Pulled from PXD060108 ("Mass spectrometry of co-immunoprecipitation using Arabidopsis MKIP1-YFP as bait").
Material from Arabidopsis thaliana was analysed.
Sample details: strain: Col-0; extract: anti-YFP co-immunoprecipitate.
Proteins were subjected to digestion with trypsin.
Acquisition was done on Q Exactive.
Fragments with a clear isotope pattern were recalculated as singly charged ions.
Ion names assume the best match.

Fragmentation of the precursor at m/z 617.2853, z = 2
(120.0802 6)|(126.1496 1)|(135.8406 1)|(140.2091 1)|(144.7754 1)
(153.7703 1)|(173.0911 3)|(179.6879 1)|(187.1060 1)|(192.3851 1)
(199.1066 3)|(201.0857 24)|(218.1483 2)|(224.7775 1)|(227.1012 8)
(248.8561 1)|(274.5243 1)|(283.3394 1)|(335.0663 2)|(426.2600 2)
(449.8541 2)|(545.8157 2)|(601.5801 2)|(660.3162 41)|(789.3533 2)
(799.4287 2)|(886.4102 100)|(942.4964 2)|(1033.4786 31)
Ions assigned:
- y2, 218.1483
- y6, 660.3162
- y7, 789.3533
- y8, 886.4102
- y9, 1033.4786
- b2, 201.0857
- a2, 173.0911
- internal PE-CO, 199.1066
- internal PE, 227.1012
- imm(F), 120.0802
Peptide: AEFPEPSEEAK
P(correct): 99%
Mods: none
Formula: C54H80N12O21
Matched intensity: 89%
Bond coverage: 5 of 10
Precursor neutral mass: 1232.556 Da